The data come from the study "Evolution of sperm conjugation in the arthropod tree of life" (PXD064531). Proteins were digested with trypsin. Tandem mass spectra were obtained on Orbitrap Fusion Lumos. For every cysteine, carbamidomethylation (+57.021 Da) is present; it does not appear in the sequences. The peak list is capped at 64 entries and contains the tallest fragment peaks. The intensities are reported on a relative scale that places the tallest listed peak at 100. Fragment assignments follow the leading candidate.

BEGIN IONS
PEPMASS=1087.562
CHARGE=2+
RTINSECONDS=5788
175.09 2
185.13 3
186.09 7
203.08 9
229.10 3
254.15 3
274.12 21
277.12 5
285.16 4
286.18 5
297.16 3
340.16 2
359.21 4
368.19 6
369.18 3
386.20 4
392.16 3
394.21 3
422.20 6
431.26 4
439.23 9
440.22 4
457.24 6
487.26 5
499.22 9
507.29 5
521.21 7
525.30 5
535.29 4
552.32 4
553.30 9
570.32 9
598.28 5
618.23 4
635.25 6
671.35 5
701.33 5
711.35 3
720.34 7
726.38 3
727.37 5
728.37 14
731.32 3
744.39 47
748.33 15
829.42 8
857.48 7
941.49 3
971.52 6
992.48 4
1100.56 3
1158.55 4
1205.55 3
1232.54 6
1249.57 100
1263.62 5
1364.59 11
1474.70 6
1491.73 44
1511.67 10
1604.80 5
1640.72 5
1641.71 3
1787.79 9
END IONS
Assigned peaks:
mz,ion
431.26,y4+
744.39,y7+ +PSE
857.48,y8+ +L
971.52,y9+ +N
1100.56,y10+ +E
1263.62,y11+ +Y
1491.73,y13+ +PM
1604.80,y14+ +L
186.09,b2+ +AN
285.16,b3+ +V
386.20,b4+ +T
457.24,b5+ +A
570.32,b6+ +L
726.38,y7-H2O+
727.37,y7-NH3+
1474.70,y13-NH3+
368.19,b4-H2O+
369.18,b4-NH3+
439.23,b5-H2O+
440.22,b5-NH3+
552.32,b6-H2O+
553.30,b6-NH3+
286.18,int. TAL
392.16,int. PMY
499.22,int. PSENA
521.21,int. PMYE
598.28,int. PSENAV
635.25,int. PMYEN
748.33,int. PMYENL
Putative peptide: ANVTALLPMYENLPSENAVK
Assignment confidence: 99%
Modifications: none
Monoisotopic mass: 2173.1089 Da
Bonds covered: 12 of 19
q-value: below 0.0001
Protein: Cytosol aminopeptidase domain-containing protein (g.27273, A0A1B6GLC1)
Residues: 238-257
Observed mass: 2173.109 Da